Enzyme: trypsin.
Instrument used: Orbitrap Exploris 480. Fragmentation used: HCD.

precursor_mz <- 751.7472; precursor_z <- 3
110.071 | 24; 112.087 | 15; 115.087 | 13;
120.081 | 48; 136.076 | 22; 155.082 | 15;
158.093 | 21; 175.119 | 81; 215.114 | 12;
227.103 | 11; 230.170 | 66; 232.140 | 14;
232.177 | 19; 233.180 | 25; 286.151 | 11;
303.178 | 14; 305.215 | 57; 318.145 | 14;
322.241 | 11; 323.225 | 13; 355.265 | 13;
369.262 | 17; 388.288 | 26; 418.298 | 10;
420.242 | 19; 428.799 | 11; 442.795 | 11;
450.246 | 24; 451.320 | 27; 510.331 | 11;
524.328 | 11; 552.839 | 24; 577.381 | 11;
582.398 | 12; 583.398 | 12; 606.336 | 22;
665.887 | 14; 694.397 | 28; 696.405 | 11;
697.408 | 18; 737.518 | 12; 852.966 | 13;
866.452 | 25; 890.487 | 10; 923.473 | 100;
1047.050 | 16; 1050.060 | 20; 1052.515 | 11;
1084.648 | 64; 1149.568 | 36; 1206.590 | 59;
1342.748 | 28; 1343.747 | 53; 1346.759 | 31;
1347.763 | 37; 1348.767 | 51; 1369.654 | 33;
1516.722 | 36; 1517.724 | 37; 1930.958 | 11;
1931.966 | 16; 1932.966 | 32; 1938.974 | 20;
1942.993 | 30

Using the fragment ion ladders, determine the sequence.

Taking the precursor at m/z 751.7472 with its charge of 3+, we get a neutral mass of 2252.220 Da.

y series, C-terminal residue first, counted from water plus a proton (19.018):
y1 175.119: +156.101 = R
y2 232.140: +57.021 = G
y3 303.178: +71.038 = A
y4 450.246: +147.068 = F
y 606.336: +156.090 = a gap that may be R, or G + V (this step gives no order)
y 866.452: +260.116 = a gap that may be L/I + M(+15.99), or P + Y (this step gives no order)
y 923.473: +57.021 = G
y 1052.515: +129.042 = E
y 1149.568: +97.053 = P
y 1206.590: +57.022 = G
y 1369.654: +163.064 = Y
y 1516.722: +147.068 = F
Step from the final y ion to the whole peptide (MH+): 736.51 = K(+304.21) with the terminal +304.21

Partial sequence: [+304.2071]-K[+304.2071]FYGPEG{260.116}{156.090}FAGR.

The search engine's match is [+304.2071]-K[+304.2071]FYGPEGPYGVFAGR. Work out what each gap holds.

260.116 Da is PY, whose residues add up to 260.116.
156.090 Da is GV, whose residues add up to 156.090.
Whole peptide: calculated 2252.224 Da, measured 2252.220.

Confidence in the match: 99%
What each peak is:
mz,ion
175.119,y1 +R
232.140,y2 +G
303.178,y3 +A
450.246,y4 +F
606.336,y6 +GV
866.452,y8 +PY
923.473,y9 +G
1052.515,y10 +E
1149.568,y11 +P
1206.590,y12 +G
1369.654,y13 +Y
1516.722,y14 +F
737.518,b1 +[+304.2071]-K[+304.2071]
369.262,b1²⁺
442.795,b2²⁺ +F
524.328,b3²⁺ +Y
552.839,b4²⁺ +G
665.887,b6²⁺ +PE
694.397,b7²⁺ +G
852.966,b10²⁺ +PYG
158.093,y1-NH3
215.114,y2-NH3
286.151,y3-NH3
155.082,int GP
227.103,int PE
318.145,int YGP
112.087,immonium R-NH3
120.081,immonium F
136.076,immonium Y
305.215,cleaved tag
1517.724,y14 iso1